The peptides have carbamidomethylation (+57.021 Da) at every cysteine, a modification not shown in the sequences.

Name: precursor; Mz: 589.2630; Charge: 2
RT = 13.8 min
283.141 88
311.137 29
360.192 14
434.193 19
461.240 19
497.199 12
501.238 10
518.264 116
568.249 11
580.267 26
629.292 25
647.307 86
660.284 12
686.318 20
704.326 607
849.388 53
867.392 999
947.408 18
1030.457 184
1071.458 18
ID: FYYGEGTNAR
Assignment confidence: secure
Mods: none | Monoisotopic mass: 1176.5200 Da | Precursor error: -7.2 ppm | Backbone bonds with an ion: 7 of 9 | Protein match: NAD-dependent epimerase/dehydratase domain-containing protein (PDIGIT_LOCUS15509, A0A9W4XS65) | Protein's organism: Periconia digitata | Neutral mass: 1176.511 Da | Cleavage: one end was not made by the enzyme | Order not shown by the fragments: N8-R10
Fragment annotation: [(283.141, "a2+"), (311.137, "b2+"), (360.192, "y3+"), (434.193, "y8++"), (461.240, "y4+"), (501.238, "y5-NH3+"), (518.264, "y5+"), (580.267, "precursor-H2O++"), (629.292, "y6-H2O+"), (647.307, "y6+"), (686.318, "y7-H2O+"), (704.326, "y7+"), (849.388, "y8-H2O+"), (867.392, "y8+"), (1030.457, "y9+")]

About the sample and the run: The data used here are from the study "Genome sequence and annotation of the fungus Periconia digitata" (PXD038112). organism=Periconia digitata. Conditions of this sample: strain: Y3 (CNCM I-4278); material: mycelium. Digestion enzyme: trypsin. Run on timsTOF Pro.